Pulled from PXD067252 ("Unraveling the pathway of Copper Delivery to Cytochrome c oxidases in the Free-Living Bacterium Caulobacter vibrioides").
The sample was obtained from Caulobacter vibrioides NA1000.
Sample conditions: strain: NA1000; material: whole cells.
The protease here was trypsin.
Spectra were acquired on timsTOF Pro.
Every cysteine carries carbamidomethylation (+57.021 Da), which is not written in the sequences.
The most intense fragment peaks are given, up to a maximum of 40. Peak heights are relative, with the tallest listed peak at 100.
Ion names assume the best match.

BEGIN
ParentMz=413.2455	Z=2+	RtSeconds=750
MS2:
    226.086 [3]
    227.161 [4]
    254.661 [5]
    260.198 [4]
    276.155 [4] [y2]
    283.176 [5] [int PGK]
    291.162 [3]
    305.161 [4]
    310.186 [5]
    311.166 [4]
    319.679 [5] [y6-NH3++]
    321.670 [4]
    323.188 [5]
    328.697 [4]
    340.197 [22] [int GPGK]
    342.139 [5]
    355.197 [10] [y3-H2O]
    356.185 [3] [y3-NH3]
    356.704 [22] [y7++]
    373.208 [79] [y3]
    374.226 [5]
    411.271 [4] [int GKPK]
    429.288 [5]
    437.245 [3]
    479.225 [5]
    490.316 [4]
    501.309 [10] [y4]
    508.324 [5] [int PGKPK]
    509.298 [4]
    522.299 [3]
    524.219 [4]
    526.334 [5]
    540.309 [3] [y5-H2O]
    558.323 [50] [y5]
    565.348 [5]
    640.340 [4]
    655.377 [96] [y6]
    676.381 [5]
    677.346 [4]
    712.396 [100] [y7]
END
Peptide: IGPGKPKE - firm, 99%
Mods: none; Formula: C37H64N10O11; Error: +1.0 ppm; Matched intensity: 80%; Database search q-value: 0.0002; From protein: Peptidyl-prolyl cis-trans isomerase (CCNA_03751, A0A0H3CFU0); Neutral mass: 824.476 Da; Residues whose order the peaks leave open: K7-E8